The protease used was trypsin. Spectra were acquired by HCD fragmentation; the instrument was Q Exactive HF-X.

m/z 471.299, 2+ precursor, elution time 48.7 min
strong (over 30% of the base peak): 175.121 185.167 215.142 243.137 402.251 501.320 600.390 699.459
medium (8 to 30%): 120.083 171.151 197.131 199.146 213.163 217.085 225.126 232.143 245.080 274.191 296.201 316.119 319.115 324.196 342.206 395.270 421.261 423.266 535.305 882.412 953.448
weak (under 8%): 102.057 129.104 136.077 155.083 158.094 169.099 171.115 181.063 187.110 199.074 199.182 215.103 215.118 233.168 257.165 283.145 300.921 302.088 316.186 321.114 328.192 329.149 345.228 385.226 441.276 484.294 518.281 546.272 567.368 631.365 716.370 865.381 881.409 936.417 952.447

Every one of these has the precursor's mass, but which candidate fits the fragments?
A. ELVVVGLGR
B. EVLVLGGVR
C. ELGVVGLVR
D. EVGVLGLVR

Choice A, ELVVVGLGR. Number of matched b and y ions: 10 for A, 6 for B, 4 for C and 2 for D.

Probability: 99%
Assigned peaks: 501.320 = y5, 600.390 = y6, 402.251 = y4, 215.142 = a2, 243.137 = b2, 699.459 = y7, 185.167 = int. LV-CO, 175.121 = y1, 324.196 = b3-H2O, 342.206 = b3, 171.151 = int. VV-CO, 423.266 = b4-H2O, 199.146 = int. VV, 213.163 = int. LV, 225.126 = b2-H2O, 232.143 = y2, 102.057 = a1, 345.228 = y3, 441.276 = b4, 158.094 = y1-NH3, 385.226 = y4-NH3, 171.115 = int. GL, 215.118 = y2-NH3, 484.294 = y5-NH3